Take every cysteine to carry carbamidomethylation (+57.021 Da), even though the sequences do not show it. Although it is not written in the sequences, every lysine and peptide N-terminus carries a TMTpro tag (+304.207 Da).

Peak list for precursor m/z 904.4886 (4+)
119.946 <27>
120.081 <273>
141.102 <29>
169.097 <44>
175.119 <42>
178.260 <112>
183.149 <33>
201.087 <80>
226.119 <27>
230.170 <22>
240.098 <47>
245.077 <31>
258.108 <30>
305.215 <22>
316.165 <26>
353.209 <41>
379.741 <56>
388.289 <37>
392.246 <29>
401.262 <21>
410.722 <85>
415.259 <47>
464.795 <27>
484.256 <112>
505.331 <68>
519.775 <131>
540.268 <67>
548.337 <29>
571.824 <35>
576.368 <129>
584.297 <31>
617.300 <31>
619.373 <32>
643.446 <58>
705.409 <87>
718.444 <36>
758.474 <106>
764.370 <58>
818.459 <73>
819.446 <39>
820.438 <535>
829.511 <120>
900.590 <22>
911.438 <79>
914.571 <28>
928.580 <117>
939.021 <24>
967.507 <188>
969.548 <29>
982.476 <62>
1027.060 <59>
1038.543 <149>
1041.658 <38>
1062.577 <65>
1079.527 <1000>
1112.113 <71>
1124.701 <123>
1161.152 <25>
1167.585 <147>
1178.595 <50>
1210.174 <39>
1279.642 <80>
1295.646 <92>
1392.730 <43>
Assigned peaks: 175.119 (y1 +R) | 617.300 (y5) | 764.370 (y6 +F) | 911.438 (y7 +F) | 982.476 (y8 +A) | 1079.527 (y9 +P) | 540.268 (y9++) | 1178.595 (y10 +V) | 1279.642 (y11 +T) | 1392.730 (y12 +I) | 392.246 (b1 +S) | 505.331 (b2 +L) | 576.368 (b3 +A) | 705.409 (b4 +E) | 820.438 (b5 +D) | 967.507 (b6 +F) | 1038.543 (b7 +A) | 1167.585 (b8 +E) | 1295.646 (b9 +Q) | 969.548 (b12++ +PIK) | 1027.060 (b13++ +D) | 1062.577 (b14++ +A) | 1112.113 (b15++ +V) | 1210.174 (b17-H2O++) | 141.102 (PA-CO internal) | 169.097 (PA internal) | 201.087 (AE internal) | 226.119 (QP internal) | 240.098 (EQ-H2O internal) | 245.077 (ED internal) | 258.108 (EQ internal) | 316.165 (PAF internal) | 548.337 (KD internal) | 619.373 (KDA internal) | 643.446 (PIK internal) | 718.444 (KDAV internal) | 758.474 (PIKD internal) | 829.511 (PIKDA internal) | 928.580 (PIKDAV internal) | 120.081 (immonium F) | 305.215 (cleaved tag)
Potential peptides:
  SLAEDFAEQPIKDAVITVPAFFNQAER: 0.99
Modifications: only the fixed ones
Bonds covered: 21 of 26
Stretches of unproven order: P10-K12, N23-E26

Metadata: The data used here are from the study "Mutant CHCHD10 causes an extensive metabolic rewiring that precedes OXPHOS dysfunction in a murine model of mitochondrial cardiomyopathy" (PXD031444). Sample from Mus musculus. Peptides were generated by digestion with trypsin. Which instrument and fragmentation? Orbitrap Fusion Lumos and HCD.